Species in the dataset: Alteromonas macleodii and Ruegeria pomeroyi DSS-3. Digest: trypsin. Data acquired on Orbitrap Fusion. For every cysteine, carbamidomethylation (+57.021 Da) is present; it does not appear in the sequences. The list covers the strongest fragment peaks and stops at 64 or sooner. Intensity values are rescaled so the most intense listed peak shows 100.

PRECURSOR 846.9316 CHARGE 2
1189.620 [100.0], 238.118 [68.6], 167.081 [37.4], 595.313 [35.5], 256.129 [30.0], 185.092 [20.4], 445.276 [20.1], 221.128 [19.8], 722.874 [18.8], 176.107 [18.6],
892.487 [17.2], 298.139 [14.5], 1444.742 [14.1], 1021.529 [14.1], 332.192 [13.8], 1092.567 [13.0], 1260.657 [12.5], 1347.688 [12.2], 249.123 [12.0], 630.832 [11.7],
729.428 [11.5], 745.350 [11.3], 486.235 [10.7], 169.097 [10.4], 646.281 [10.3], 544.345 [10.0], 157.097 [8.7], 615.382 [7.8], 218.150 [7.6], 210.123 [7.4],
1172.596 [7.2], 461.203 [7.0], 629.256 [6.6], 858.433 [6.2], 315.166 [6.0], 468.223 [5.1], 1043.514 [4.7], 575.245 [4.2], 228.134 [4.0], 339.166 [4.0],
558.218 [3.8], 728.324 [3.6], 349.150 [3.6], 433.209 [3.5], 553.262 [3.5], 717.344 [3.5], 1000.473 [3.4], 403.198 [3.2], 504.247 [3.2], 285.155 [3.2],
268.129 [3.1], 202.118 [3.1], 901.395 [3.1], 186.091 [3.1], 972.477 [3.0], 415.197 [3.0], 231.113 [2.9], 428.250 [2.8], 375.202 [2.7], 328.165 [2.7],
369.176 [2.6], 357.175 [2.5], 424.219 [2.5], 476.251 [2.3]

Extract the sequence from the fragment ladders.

From precursor m/z 846.9316 and charge 2+, the neutral mass comes to 1691.849 Da.

We read the y series from the C-terminus, starting from water plus a proton (19.018):
y2 218.150: +199.132 = a gap that fits A + K (order open)
y3 332.192: +114.042 = N
y4 445.276: +113.084 = L/I
y5 544.345: +99.069 = V
y6 615.382: +71.037 = A
y7 729.428: +114.046 = N
y8 892.487: +163.059 = Y
y9 1021.529: +129.042 = E
y10 1092.567: +71.038 = A
y11 1189.620: +97.053 = P
y12 1260.657: +71.037 = A
y13 1347.688: +87.031 = S
y14 1444.742: +97.054 = P
How far from the last y ion to MH+? 248.11 = a gap that fits F + T (order open)

b series, read from the N-terminus, starting from a proton (1.007):
b2 249.123: +248.116 = a gap that fits F + T (order open)
b4 433.209: +184.086 = a gap that fits P + S (order open)
b5 504.247: +71.038 = A

Result: [248.116]PSAPAEYNAVLN[199.132], incomplete where a mass is shown. Mass does not tell L from I, so L stands for either.

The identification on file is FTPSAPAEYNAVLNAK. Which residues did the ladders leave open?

Gap 248.116 -> FT (248.116)
Gap 199.132 -> AK (199.132)
The whole peptide comes to 1691.852 Da, against 1691.849 measured.

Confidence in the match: 99%
Ions assigned: 1189.620 -> y11 | 238.118 -> int PSA-H2O | 167.081 -> int PS-H2O | 595.313 -> y11^2 | 256.129 -> int PSA | 185.092 -> int PS | 445.276 -> y4 | 221.128 -> a2 | 722.874 -> y14^2 | 892.487 -> y8 | 298.139 -> int PAE | 1444.742 -> y14 | 1021.529 -> y9 | 332.192 -> y3 | 1092.567 -> y10 | 1260.657 -> y12 | 1347.688 -> y13 | 249.123 -> b2 | 630.832 -> y12^2 | 729.428 -> y7 | 486.235 -> b5-H2O | 169.097 -> int AP | 646.281 -> int PAEYNA | 544.345 -> y5 | 157.097 -> int PS-CO | 615.382 -> y6 | 218.150 -> y2 | 1172.596 -> y11-NH3 | 461.203 -> int PAEY | 315.166 -> y3-NH3 | 575.245 -> int PAEYN | 228.134 -> int LN | 349.150 -> int YNA | 433.209 -> b4 | 553.262 -> int PSAPAE | 504.247 -> b5 | 285.155 -> int NAV | 415.197 -> b4-H2O | 231.113 -> b2-H2O | 428.250 -> y4-NH3 | 328.165 -> b3-H2O | 369.176 -> int APAE | 357.175 -> int TPSA | 424.219 -> int PSAPA | 476.251 -> a5